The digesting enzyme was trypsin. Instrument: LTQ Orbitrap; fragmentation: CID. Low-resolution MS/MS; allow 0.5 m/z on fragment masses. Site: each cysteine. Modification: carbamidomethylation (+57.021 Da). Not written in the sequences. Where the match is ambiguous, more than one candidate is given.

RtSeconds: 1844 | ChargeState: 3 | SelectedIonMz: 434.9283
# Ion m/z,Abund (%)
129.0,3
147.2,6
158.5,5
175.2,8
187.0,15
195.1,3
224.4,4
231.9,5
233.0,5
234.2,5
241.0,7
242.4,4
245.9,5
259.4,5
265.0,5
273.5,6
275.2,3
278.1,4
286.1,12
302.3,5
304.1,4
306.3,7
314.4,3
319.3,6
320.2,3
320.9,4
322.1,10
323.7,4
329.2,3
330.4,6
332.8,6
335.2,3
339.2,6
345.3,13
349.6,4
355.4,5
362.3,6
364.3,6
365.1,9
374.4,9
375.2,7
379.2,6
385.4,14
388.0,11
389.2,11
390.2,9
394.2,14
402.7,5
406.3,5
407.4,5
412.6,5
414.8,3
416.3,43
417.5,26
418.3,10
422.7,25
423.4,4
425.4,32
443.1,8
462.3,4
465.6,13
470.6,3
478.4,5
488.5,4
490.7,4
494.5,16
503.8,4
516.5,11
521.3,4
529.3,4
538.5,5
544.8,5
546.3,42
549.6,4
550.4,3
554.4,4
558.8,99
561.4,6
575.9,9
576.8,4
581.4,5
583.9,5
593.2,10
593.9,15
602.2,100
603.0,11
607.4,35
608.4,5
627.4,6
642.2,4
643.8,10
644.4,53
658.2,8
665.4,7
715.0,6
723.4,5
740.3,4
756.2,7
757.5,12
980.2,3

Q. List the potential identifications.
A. VSSKEIIQALSK
Est. probability: 99%
Other contenders: nothing close

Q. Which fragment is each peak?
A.
147.2  y1+
234.2  y2+
418.3  y4+
546.3  y5+
558.8  y10++
602.2  y11++
187.0  b2+
644.4  b6+
757.5  b7+
379.2  b7++
529.3  y5-NH3+

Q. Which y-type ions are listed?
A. y1, y2, y4, y5, y10 and y11.

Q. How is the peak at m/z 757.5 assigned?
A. That peak, m/z 757.5, is b7+: the first 7 residues (VSSKEII), charge 1+.

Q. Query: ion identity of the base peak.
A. The peak at m/z 602.2 is y11++: the last 11 residues (SSKEIIQALSK), charge 2+.